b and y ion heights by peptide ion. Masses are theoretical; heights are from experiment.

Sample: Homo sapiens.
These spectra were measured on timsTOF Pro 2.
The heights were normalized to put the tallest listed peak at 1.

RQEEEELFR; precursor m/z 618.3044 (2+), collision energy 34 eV
mz=414.210 int=0.68 (b3); mz=543.252 int=0.75 (b4); mz=672.295 int=0.77 (b5);
mz=693.357 int=0.98 (y5); mz=801.337 int=1.00 (b6); mz=822.399 int=0.74 (y6);
mz=914.421 int=0.86 (b7); mz=951.442 int=0.63 (y7); mz=1061.490 int=0.67 (b8)

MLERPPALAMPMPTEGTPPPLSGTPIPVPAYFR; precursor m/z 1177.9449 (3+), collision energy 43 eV
mz=530.276 int=0.63 (b4); mz=556.288 int=0.52 (y4); mz=580.827 int=0.50 (y10 2+);
mz=653.341 int=0.61 (y5); mz=849.462 int=0.41 (y7); mz=854.975 int=1.00 (y16 2+);
mz=861.922 int=0.80 (b16 2+); mz=908.502 int=0.41 (b8); mz=912.446 int=0.60 (b17 2+);
mz=979.539 int=0.39 (b9); mz=1059.599 int=0.38 (y9); mz=1097.581 int=0.64 (y21 2+)

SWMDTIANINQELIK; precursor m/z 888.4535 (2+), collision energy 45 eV
mz=274.119 int=0.40 (b2); mz=520.186 int=0.73 (b4); mz=621.234 int=0.48 (b5);
mz=630.382 int=1.00 (y5); mz=744.425 int=0.68 (y6); mz=857.509 int=0.74 (y7);
mz=971.552 int=0.58 (y8); mz=1042.589 int=0.57 (y9); mz=1146.525 int=0.81 (b10);
mz=1155.673 int=0.45 (y10)

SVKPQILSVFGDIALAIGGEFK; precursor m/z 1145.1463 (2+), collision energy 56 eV
mz=480.245 int=0.35 (y4); mz=537.267 int=0.79 (y5); mz=540.314 int=1.00 (b5);
mz=650.351 int=0.37 (y6); mz=721.388 int=0.84 (y7); mz=766.482 int=0.52 (b7);
mz=834.472 int=0.35 (y8); mz=905.509 int=0.81 (y9); mz=1018.593 int=0.39 (y10);
mz=1099.651 int=0.52 (b10); mz=1337.710 int=0.17 (y13); mz=1568.905 int=0.63 (b15)

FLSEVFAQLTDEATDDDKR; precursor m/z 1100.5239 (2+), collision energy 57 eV
mz=348.192 int=0.98 (b3); mz=477.234 int=0.53 (b4); mz=576.303 int=0.68 (b5);
mz=648.295 int=1.00 (y5); mz=723.371 int=0.96 (b6); mz=749.342 int=0.99 (y6);
mz=794.408 int=0.62 (b7); mz=820.380 int=0.74 (y7); mz=922.467 int=0.60 (b8);
mz=949.422 int=0.66 (y8); mz=1035.551 int=0.37 (b9); mz=1064.449 int=0.16 (y9);
mz=1165.497 int=0.60 (y10); mz=1278.581 int=0.59 (y11)

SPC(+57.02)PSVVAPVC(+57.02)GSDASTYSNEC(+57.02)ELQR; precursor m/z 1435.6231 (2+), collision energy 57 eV
mz=442.175 int=0.50 (b4); mz=529.208 int=0.79 (b5); mz=705.335 int=0.92 (y5);
mz=727.344 int=1.00 (b7); mz=798.381 int=0.39 (b8); mz=834.377 int=0.73 (y6);
mz=1154.533 int=0.71 (b11); mz=1386.595 int=0.30 (y11); mz=1413.614 int=0.57 (b14)

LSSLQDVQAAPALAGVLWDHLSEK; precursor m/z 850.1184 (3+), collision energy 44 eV
mz=201.123 int=0.28 (b2); mz=288.155 int=0.65 (b3); mz=401.239 int=0.25 (b4);
mz=457.722 int=0.44 (y7 2+); mz=514.264 int=0.74 (y8 2+); mz=592.309 int=1.00 (y10 2+);
mz=613.330 int=0.45 (y5); mz=644.325 int=0.36 (b6); mz=719.888 int=0.59 (y13 2+);
mz=728.357 int=0.22 (y6); mz=743.393 int=0.22 (b7); mz=768.414 int=0.35 (y14 2+);
mz=803.933 int=0.54 (y15 2+); mz=839.452 int=0.42 (y16 2+); mz=871.452 int=0.25 (b8);
mz=914.437 int=0.62 (y7); mz=942.489 int=0.26 (b9); mz=1010.529 int=0.15 (y19 2+);
mz=1013.526 int=0.61 (b10); mz=1027.521 int=0.48 (y8); mz=1126.589 int=0.31 (y9);
mz=1181.616 int=0.10 (b12); mz=1183.611 int=0.48 (y10); mz=1254.648 int=0.33 (y11);
mz=1367.732 int=0.11 (y12); mz=1535.822 int=0.51 (y14)

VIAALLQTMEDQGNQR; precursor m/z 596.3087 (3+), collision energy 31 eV
mz=284.197 int=0.49 (b3); mz=355.234 int=0.31 (b4); mz=468.318 int=0.21 (b5);
mz=474.242 int=0.32 (y4); mz=489.209 int=0.44 (y8 2+); mz=581.402 int=0.38 (b6);
mz=602.300 int=0.17 (y5); mz=709.461 int=0.38 (b7); mz=716.846 int=0.05 (y12 2+);
mz=717.327 int=1.00 (y6); mz=810.508 int=0.52 (b8); mz=846.370 int=0.19 (y7);
mz=977.411 int=0.30 (y8); mz=1078.458 int=0.28 (y9); mz=1319.601 int=0.58 (y11)

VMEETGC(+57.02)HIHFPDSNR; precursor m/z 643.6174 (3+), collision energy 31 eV
mz=294.640 int=0.36 (y5 2+); mz=360.159 int=0.56 (b3); mz=376.194 int=0.40 (y3);
mz=436.704 int=0.12 (y7 2+); mz=489.201 int=0.33 (b4); mz=491.221 int=0.56 (y4);
mz=493.246 int=0.36 (y8 2+); mz=588.274 int=0.68 (y5); mz=597.755 int=0.60 (b10 2+);
mz=641.791 int=0.39 (y10 2+); mz=670.302 int=0.65 (y11 2+); mz=720.826 int=0.44 (y12 2+);
mz=735.342 int=0.99 (y6); mz=777.329 int=0.31 (b13 2+); mz=785.347 int=0.58 (y13 2+);
mz=807.301 int=0.33 (b7); mz=849.868 int=1.00 (y14 2+); mz=872.401 int=0.60 (y7);
mz=915.388 int=0.24 (y15 2+); mz=985.485 int=0.35 (y8)